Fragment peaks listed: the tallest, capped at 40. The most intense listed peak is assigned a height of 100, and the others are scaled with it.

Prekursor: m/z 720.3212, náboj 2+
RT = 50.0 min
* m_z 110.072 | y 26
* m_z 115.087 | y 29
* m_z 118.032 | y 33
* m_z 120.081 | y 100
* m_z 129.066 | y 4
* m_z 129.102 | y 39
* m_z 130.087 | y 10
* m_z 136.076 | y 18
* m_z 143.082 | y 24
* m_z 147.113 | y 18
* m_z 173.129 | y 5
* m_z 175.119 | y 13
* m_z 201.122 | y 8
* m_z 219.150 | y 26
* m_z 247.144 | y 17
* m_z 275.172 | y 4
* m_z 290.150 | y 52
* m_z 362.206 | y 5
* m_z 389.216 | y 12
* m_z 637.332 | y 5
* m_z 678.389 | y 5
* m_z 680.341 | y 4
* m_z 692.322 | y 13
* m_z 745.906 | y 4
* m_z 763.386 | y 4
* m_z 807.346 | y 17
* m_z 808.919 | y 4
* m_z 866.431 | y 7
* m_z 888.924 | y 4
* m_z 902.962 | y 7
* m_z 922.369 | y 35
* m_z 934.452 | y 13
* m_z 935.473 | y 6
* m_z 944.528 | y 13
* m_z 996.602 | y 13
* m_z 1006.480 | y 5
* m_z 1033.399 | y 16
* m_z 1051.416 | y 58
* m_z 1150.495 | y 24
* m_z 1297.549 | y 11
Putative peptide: [Carbamyl]-VFVEDDENSSQK [confident, 99%]
Chemical formula: C59H90N16O26
Monoisotopic mass: 1438.6212 Da
Protein match: Zinc finger and BTB domain-containing protein 21 (ZBTB21, Q9ULJ3)
Species: Homo sapiens
Labelled peaks: 147.11 y1; 275.17 y2; 362.21 y3; 692.32 y6; 807.35 y7; 922.37 y8; 1051.42 y9; 1150.50 y10; 1297.55 y11; 143.08 b1; 290.15 b2; 389.22 b3; 129.10 y1-H2O; 130.09 y1-NH3; 1033.40 y9-H2O; 115.09 a1; 219.15 internal-FV-CO; 247.14 internal-FV; 120.08 immonium F

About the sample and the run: Organism of origin: Homo sapiens. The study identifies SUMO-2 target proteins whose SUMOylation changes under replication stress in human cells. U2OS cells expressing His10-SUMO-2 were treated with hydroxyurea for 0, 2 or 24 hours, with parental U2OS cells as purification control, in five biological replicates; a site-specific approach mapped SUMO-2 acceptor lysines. Sample details: strain: U2OS; treatment: hydroxyurea; time: 2 h; extract: His10-SUMO-2 conjugate purification (denaturing). The protein sample was treated with trypsin for digestion. Fragmentation: HCD.